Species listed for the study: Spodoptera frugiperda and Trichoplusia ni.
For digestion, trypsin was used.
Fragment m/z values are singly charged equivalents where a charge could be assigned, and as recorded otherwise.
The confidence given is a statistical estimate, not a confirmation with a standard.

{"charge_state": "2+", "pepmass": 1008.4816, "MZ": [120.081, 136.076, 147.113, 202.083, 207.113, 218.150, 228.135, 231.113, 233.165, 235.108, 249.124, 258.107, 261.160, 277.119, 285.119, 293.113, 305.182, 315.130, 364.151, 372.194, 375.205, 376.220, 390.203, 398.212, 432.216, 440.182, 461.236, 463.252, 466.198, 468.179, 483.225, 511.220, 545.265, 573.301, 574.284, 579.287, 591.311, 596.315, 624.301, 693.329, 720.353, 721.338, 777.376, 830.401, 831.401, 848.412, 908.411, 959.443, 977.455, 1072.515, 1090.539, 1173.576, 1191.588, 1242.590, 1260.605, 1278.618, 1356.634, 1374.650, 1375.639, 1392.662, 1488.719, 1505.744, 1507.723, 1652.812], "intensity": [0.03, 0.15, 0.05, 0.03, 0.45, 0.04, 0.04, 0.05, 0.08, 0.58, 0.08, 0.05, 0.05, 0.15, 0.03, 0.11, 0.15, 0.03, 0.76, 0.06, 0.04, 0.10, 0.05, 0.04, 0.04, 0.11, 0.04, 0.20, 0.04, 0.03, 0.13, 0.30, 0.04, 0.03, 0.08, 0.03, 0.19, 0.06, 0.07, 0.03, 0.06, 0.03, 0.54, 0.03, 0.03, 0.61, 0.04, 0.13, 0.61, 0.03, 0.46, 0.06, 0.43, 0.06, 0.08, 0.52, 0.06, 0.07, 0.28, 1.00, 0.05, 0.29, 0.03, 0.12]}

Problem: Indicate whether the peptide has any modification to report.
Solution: Negative.

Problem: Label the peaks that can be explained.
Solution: {"y1+": 147.113, "y2+": 218.150, "y3+": 305.182, "y4+": 376.220, "y5+": 463.252, "y6+": 591.311, "y7+": 720.353, "y8+": 777.376, "y9+": 848.412, "y10+": 977.455, "y11+": 1090.539, "y12+": 1191.588, "y13+": 1278.618, "y14+": 1392.662, "y15+": 1505.744, "y16+": 1652.812, "b2+": 235.108, "b3+": 364.151, "b4+": 511.220, "b5+": 624.301, "y6-H2O+": 573.301, "y6-NH3+": 574.284, "y9-H2O+": 830.401, "y10-H2O+": 959.443, "y12-H2O+": 1173.576, "y13-H2O+": 1260.605, "y14-H2O+": 1374.650, "y14-NH3+": 1375.639, "y15-NH3+": 1488.719, "b8-H2O+": 908.411, "a2+": 207.113, "a4+": 483.225, "int. NS": 202.083, "int. IN": 228.135, "int. FI-CO": 233.165, "int. EF-CO": 249.124, "int. EQ": 258.107, "int. FI": 261.160, "int. EF": 277.119, "int. YE": 293.113, "int. GEQ": 315.130, "int. EFI-H2O": 372.194, "int. FIN": 375.205, "int. EFI": 390.203, "int. YEF": 440.182, "F immonium": 120.081, "Y immonium": 136.076, "y9-H2O+ isotope": 831.401}

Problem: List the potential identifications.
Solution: AYEFINSTLEAGEQSASAK
Reliability: 99%